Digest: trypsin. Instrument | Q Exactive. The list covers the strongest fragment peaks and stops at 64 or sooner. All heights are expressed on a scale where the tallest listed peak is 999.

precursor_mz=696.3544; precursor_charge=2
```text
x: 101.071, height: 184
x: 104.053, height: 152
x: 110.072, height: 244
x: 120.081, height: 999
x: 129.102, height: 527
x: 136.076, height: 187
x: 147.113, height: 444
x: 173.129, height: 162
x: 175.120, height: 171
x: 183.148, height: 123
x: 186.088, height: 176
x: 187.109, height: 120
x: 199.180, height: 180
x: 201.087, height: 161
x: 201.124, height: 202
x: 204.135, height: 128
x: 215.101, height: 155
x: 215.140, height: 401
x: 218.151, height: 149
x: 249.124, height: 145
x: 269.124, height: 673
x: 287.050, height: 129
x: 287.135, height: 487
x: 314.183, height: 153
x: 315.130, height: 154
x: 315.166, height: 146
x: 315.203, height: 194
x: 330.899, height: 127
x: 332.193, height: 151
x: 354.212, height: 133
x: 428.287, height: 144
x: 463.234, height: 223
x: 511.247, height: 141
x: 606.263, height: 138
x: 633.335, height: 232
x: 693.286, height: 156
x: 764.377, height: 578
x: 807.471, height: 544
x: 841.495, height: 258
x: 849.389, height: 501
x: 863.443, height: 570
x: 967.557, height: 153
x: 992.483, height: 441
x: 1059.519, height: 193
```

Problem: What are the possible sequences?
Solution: AGGTIEVMGLMQGK
Chance of being right: 0.99

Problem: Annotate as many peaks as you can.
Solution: 147.113 -> y1 | 204.135 -> y2 | 332.193 -> y3 | 463.234 -> y4 | 633.335 -> y6 | 764.377 -> y7 | 863.443 -> y8 | 992.483 -> y9 | 186.088 -> b3 | 287.135 -> b4 | 129.102 -> y1-H2O | 187.109 -> y2-NH3 | 314.183 -> y3-H2O | 315.166 -> y3-NH3 | 269.124 -> b4-H2O | 511.247 -> b6-H2O | 101.071 -> a2 | 215.140 -> TI internal | 104.053 -> imm(M)

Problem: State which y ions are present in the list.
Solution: y1, y2, y3, y4, y6, y7, y8 and y9.

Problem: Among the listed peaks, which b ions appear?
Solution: b3 and b4.

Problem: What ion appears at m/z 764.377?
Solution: m/z 764.377, ion y7, the last 7 residues (MGLMQGK), charge 1+.

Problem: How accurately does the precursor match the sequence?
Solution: With a calculated m/z of 696.3547, the error comes to -0.4 ppm.